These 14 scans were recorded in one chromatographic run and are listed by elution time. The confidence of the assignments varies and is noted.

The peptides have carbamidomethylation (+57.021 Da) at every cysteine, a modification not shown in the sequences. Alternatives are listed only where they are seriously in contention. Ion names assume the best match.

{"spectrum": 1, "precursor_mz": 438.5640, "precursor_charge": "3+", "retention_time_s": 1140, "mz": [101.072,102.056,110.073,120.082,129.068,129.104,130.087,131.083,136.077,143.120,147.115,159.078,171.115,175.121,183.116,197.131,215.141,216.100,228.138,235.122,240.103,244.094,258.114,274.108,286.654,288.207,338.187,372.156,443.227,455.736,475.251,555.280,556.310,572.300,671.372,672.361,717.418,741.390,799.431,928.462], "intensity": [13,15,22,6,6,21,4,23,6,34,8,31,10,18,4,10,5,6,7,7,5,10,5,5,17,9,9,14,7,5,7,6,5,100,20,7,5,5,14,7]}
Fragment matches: y1 +R (175.121) | y2 +Y (338.187) | y3 +H (475.251) | y4 +P (572.300) | y4++ (286.654) | y5 +V (671.372) | y6 +Q (799.431) | b2 +TG (159.078) | y4-NH3 (555.280) | y7-H2O++ (455.736) | a2 (131.083) | internal GL-CO (143.120) | internal GL (171.115) | internal VP (197.131) | internal NE-CO (216.100) | internal LN (228.138) | internal PH (235.122) | internal NE (244.094) | internal EQ (258.114) | internal NEQ (372.156) | imm Q (101.072) | imm E (102.056) | imm H (110.073) | imm Y (136.077)
Putative peptide: TGLNEQVPHYR (very high)
Chemical formula: C57H88N18O18
Source protein: Casein kinase II subunit beta (CSNK2B, P67870)
Position in protein: 37-47
Organism: Homo sapiens

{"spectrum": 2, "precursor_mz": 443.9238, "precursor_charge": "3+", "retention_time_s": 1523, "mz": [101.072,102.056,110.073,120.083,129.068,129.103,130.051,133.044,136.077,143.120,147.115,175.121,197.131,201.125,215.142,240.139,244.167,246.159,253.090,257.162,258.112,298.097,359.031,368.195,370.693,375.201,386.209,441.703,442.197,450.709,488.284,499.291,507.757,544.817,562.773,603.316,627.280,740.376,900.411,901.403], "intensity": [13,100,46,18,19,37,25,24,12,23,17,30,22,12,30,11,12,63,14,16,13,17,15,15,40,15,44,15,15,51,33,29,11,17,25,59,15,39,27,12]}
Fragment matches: -
Putative peptide: none found

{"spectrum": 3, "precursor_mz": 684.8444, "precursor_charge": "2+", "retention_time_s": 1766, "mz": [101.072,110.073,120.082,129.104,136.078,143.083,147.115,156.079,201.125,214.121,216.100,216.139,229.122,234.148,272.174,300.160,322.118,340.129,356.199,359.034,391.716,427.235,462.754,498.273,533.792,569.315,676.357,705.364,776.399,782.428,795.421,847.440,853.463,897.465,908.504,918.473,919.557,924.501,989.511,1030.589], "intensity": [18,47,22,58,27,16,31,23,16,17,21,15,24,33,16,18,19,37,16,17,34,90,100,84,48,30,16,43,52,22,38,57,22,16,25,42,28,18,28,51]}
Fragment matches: y1 +K (147.115) | y2 +S (234.148) | y8 (897.465) | b2 +LD (229.122) | y1-H2O (129.104) | a2 (201.125) | imm Y (136.078)
Putative peptide: LDENNVSSYLSK (low)

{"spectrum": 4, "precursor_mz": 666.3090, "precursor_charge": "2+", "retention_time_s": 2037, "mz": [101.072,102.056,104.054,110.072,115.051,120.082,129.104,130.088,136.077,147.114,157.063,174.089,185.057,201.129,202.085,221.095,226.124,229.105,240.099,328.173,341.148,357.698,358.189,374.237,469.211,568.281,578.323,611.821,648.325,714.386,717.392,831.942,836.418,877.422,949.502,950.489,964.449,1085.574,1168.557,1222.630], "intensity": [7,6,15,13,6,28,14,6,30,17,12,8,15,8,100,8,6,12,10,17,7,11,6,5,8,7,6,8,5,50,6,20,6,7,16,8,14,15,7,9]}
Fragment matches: y1 +K (147.114) | y7 (717.392) | y8 +C (877.422) | y9 +S (964.449) | y11 +GF (1168.557) | b2 +YG (221.095) | y1-H2O (129.104) | y1-NH3 (130.088) | imm E (102.056) | imm F (120.082) | imm Y (136.077)
Putative peptide: YGFSCDGEGVLK (high)
Chemical formula: C58H86N14O20S
Source protein: Protein C10 (C12orf57, Q99622)
Position in protein: 69-80
Organism: Homo sapiens

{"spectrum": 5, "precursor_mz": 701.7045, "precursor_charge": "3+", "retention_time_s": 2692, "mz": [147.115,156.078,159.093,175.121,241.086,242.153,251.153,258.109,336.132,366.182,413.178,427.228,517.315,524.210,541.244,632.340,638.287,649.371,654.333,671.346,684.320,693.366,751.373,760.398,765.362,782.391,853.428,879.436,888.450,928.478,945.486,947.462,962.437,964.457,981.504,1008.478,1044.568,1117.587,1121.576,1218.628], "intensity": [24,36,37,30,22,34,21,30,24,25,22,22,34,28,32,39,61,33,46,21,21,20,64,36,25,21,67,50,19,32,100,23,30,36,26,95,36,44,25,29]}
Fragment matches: y1 +R (175.121) | y5 (517.315) | y6 +N[Deamidated] (632.340) | y7 +Q (760.398) | y8 +Q (888.450) | y9 +G (945.486) | y10 +V (1044.568) | b2 +QE (258.109) | b7 (671.346) | b2-NH3 (241.086)
Putative peptide: QEAAASLVTSTVGQQN[Deamidated]GSVVR (high)
Chemical formula: C86H147N27O34
Source protein: Host cell factor 1 (HCFC1, P51610)
Position in protein: 1053-1073
Organism: Homo sapiens

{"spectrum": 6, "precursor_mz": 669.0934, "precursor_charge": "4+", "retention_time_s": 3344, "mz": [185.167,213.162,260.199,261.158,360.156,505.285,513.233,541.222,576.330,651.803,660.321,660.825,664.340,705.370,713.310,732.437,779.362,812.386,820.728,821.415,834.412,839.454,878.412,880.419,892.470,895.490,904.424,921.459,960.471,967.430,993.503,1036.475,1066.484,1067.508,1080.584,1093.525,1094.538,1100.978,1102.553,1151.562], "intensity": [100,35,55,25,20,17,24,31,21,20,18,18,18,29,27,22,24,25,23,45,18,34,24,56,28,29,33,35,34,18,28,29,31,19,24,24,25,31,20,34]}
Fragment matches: -
Putative peptide: unknown

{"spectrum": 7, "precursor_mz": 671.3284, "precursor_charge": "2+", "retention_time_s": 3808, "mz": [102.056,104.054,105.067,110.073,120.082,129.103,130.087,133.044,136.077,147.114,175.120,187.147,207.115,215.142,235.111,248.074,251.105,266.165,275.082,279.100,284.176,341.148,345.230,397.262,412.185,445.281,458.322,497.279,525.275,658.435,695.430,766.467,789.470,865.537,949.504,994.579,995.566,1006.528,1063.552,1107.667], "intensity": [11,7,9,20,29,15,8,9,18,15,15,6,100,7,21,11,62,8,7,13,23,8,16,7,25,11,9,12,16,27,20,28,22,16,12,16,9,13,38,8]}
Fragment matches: y1 +R (175.120) | y3 +AV (345.230) | y6 +SLI (658.435) | y7 +M (789.470) | y8 +C (949.504) | y9 +G (1006.528) | y10 +G (1063.552) | b2 +DY (279.100) | a2 (251.105) | internal GGC (275.082) | imm M (104.054) | imm C(cam) (133.044) | imm Y (136.077)
Putative peptide: DYGGCMSLIAVR (very high)
Chemical formula: C56H92N16O18S2
Source protein: Ephrin type-B receptor 2 (EPHB2, P29323)
Position in protein: 180-191
Organism: Homo sapiens

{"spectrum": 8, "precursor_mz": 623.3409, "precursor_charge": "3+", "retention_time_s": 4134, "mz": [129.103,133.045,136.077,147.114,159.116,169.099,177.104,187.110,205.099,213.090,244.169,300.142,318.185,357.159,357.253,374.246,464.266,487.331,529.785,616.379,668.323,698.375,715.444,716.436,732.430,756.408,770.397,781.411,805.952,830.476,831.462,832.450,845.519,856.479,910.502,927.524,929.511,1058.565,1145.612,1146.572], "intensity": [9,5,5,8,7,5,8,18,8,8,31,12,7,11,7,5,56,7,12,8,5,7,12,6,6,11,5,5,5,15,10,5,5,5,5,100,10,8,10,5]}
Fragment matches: y1 +K (147.114) | y2 +P (244.169) | y3 +L (357.253) | y6 +FLD (732.430) | y7 +L (845.519) | y13++ (756.408) | y14++ +V (805.952) | b3 +CPV (357.159) | y1-H2O (129.103) | y12-NH3++ (698.375) | a1 (133.045) | internal LFL (374.246)
Putative peptide: CPVVQSSQHLFLDLPK (high)
Chemical formula: C84H134N22O24S
Source protein: Methionine--tRNA ligase, cytoplasmic (MARS1, P56192)
Position in protein: 441-456
Organism: Homo sapiens

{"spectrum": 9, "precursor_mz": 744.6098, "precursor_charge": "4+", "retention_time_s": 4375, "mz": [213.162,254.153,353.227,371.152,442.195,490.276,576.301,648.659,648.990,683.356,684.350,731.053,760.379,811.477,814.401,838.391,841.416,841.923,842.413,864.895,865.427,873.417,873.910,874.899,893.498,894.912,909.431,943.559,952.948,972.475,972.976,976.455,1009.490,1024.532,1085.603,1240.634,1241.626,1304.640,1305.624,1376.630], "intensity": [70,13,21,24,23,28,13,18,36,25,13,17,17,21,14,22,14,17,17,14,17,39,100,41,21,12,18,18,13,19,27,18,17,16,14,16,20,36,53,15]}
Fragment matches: -
Putative peptide: no reliable match

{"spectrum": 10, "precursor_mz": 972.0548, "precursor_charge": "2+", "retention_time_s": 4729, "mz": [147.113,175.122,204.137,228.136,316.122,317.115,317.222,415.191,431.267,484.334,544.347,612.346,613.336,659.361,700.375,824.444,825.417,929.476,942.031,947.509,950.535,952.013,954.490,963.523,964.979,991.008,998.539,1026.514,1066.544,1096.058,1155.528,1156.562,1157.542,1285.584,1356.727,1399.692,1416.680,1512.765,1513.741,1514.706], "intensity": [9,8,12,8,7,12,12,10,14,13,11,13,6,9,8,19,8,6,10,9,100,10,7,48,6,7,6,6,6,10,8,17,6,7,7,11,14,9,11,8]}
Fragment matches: y1 +K (147.113) | y2 +G (204.137) | y3 +L (317.222) | y4 +N (431.267) | y5 +L (544.347) | b6 (612.346) | b8 +PD (824.444) | b10 +AK[Carbamyl] (1066.544) | b13++ +SFV (700.375) | prec-NH3++ (963.523)
Putative peptide: VRGEVAPDAK[Carbamyl]SFVLNLGK (very low)

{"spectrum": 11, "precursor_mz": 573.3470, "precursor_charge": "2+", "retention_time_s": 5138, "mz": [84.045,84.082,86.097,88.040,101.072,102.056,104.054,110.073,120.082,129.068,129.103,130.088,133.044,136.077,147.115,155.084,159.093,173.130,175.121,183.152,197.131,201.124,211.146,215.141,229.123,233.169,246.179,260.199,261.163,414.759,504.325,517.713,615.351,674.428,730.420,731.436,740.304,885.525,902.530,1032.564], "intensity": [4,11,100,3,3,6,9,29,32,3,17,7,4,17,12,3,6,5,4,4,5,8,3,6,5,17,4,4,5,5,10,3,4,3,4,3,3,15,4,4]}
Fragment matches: y1 +K (147.115) | y4 +PLF (504.325) | y7++ +PVQ (414.759) | y8 +G (885.525) | b2 +IF (261.163) | y1-H2O (129.103) | y1-NH3 (130.088) | y5-NH3 (615.351) | a2 (233.169) | internal GP (155.084) | internal PL-CO (183.152) | internal PV (197.131) | internal PL (211.146) | imm Q-NH3 (84.045) | imm K-NH3 (84.082) | imm L/I (86.097) | imm Q (101.072) | imm F (120.082)
Putative peptide: IFGPVQPLFK (very high)
Chemical formula: C58H88N12O12
Source protein: Aldehyde dehydrogenase X, mitochondrial (ALDH1B1, P30837)
Position in protein: 417-426
Organism: Homo sapiens

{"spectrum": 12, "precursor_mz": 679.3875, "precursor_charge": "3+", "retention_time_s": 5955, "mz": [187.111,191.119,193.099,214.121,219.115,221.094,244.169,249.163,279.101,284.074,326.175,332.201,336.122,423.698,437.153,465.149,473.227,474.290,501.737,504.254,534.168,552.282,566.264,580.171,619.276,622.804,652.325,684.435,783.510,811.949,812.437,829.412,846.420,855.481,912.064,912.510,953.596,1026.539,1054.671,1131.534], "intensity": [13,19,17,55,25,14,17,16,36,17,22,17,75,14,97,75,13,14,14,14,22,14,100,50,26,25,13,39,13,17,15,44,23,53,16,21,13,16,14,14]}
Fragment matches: y4 (474.290) | y6 +PL (684.435) | y7 +V (783.510) | y9 +AV (953.596) | y10 +T (1054.671) | y15++ (811.949) | y16++ +S (855.481) | b3 +GGV (214.121)
Putative peptide: GGVLSCGLTHTAVVPLDLVK (high)
Chemical formula: C90H154N24O27S
Source protein: Isoform B of Solute carrier family 25 member 3 (SLC25A3, Q00325-2)
Position in protein: 70-89
Organism: Homo sapiens

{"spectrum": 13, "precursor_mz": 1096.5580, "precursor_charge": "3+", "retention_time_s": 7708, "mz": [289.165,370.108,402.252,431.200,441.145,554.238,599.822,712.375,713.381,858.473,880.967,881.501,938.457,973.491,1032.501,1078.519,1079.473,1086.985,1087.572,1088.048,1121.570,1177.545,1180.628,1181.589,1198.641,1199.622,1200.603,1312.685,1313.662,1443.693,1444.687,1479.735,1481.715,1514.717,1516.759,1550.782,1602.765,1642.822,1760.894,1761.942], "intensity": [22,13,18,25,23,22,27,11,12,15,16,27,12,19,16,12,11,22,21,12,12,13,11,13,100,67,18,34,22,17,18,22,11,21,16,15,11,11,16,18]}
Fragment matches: y2 +NR (289.165) | y3 +L (402.252) | y7 (858.473) | y8 +D (973.491) | y10 +PQ (1198.641) | y10++ (599.822) | y11 +N (1312.685) | y12 +M (1443.693) | y13 +A (1514.717) | y14 +Q (1642.822) | y6-NH3 (713.381) | y10-H2O (1180.628) | y10-NH3 (1181.589) | y12 13C (1444.687)
Putative peptide: TLTSGSATFALELSTYQAMNPQDQNTLLNR selected as M+2 (high)
Chemical formula: C140H225N39O50S
Source protein: Ribosome-releasing factor 2, mitochondrial (GFM2, Q969S9)
Position in protein: 745-774
Organism: Homo sapiens

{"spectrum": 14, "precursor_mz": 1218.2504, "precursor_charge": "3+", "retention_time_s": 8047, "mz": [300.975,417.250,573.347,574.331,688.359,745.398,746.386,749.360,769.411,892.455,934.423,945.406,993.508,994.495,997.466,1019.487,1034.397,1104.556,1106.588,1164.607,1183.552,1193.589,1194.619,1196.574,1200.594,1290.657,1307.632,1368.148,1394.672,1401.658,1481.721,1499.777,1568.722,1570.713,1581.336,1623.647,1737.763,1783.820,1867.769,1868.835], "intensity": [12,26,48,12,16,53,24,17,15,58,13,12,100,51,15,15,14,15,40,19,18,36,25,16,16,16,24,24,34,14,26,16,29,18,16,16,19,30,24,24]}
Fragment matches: y3 +LER (417.250) | y6 +DGV (688.359) | y7 +G (745.398) | y8 +F (892.455) | y9 +T (993.508) | y10 +L (1106.588) | y13 +SNS (1394.672) | y14 +S (1481.721) | y17 +NTS (1783.820) | b16++ (934.423) | y12-NH3 (1290.657) | y23-H2O++ (1193.589) | b14-H2O (1623.647)
Putative peptide: ADECSTWIFHGSYSILNTSSSNSLTFGDGVLER selected as M+2 (high)
Chemical formula: C158H236N42O56S
Source protein: Ubiquitin-associated and SH3 domain-containing protein B (UBASH3B, Q8TF42)
Position in protein: 317-349
Organism: Homo sapiens

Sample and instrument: Sample from Homo sapiens. Experimental condition: strain: HK-2; material: cells. Digestion protease: trypsin. Setup: Q Exactive, HCD.